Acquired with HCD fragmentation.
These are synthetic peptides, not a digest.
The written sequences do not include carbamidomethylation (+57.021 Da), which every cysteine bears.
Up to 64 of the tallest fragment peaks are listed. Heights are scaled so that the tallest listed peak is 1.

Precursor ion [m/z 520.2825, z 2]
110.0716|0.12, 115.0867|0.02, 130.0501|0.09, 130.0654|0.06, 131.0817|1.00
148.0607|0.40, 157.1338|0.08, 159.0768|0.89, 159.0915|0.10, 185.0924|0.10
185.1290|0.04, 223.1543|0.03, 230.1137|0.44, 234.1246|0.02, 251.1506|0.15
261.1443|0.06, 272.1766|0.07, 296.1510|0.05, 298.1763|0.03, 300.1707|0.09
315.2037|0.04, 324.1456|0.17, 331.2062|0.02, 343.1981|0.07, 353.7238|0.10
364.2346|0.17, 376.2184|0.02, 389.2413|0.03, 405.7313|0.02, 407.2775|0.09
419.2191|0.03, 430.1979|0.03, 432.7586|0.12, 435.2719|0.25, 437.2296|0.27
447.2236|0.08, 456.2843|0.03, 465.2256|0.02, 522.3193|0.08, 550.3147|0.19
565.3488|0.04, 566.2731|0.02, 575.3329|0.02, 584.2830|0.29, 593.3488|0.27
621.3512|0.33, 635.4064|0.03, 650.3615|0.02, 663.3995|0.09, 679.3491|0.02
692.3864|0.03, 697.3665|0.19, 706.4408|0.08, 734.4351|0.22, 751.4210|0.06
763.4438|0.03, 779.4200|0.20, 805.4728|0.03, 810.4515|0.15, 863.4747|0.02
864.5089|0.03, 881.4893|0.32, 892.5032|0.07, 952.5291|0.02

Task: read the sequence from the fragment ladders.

Converting the precursor at m/z 520.2825 (2+) to neutral mass gives 1038.550 Da.

For the y series, read from the C-terminus and start from water plus a proton (19.018):
y1 148.0607: +129.0429 = E
y2 261.1443: +113.0836 = L/I
y3 447.2236: +186.0793 = W
y4 584.2830: +137.0594 = H
y5 697.3665: +113.0835 = L/I
y6 810.4515: +113.0850 = L/I
y7 881.4893: +71.0378 = A
y8 952.5291: +71.0398 = A
From the last y ion up to MH+: 87.03 = S

b ions read from the N-terminal end; the starting point is a proton (1.007):
b2 159.0768: +158.0695 = a gap, perhaps A + S, or G + T
b3 230.1137: +71.0369 = A
b4 343.1981: +113.0844 = L/I
b5 456.2843: +113.0862 = L/I
b7 779.4200: +323.1357 = a gap, perhaps H + W
b8 892.5032: +113.0832 = L/I
Taking water and the last b ion from MH+ leaves 129.04 = E

The matched peptide is SAALLHWLE, calculated mass 1038.550 Da. The mass differences alone cannot distinguish L from I.

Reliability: 0.99
Fragment assignments:
148.0607 y1
261.1443 y2
447.2236 y3
584.2830 y4
697.3665 y5
810.4515 y6
405.7313 y6 2+
881.4893 y7
952.5291 y8
159.0768 b2
230.1137 b3
343.1981 b4
456.2843 b5
779.4200 b7
892.5032 b8
130.0501 y1-H2O
566.2731 y4-H2O
863.4747 y7-H2O
575.3329 b6-H2O
131.0817 a2
315.2037 a4
751.4210 a7
864.5089 a8
157.1338 int. AL-CO
185.1290 int. AL
223.1543 int. LH-CO
251.1506 int. LH
272.1766 int. WL-CO
296.1510 int. HW-CO
300.1707 int. WL
324.1456 int. HW
364.2346 int. LLH
435.2719 int. ALLH
437.2296 int. LHW
550.3147 int. LLHW
110.0716 imm. H
159.0915 imm. W